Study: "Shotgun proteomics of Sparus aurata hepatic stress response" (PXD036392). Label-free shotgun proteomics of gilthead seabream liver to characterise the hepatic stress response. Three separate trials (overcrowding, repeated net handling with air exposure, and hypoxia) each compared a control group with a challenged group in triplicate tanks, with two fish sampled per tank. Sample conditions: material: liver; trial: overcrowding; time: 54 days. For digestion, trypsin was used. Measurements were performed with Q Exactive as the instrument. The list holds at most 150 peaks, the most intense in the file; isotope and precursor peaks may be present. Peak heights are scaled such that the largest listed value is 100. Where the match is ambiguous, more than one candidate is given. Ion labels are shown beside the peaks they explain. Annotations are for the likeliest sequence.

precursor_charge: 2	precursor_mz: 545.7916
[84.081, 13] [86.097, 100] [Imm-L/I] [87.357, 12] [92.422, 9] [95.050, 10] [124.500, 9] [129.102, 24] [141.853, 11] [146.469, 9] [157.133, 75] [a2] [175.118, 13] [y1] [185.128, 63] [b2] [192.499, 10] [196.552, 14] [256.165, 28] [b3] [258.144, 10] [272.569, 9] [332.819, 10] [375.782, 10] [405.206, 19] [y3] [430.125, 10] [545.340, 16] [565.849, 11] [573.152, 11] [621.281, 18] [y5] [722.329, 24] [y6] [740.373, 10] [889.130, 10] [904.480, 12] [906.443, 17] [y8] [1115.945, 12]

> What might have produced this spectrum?
1) LAALTTDTER, probability 0.99

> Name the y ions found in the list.
y1, y3, y5, y6 and y8.

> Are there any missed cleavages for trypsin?
The peptide contains none.

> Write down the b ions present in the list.
b2 and b3.

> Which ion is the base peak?
The ion Imm-L/I gives the peak at m/z 86.097; it corresponds to the immonium ion of leucine or isoleucine.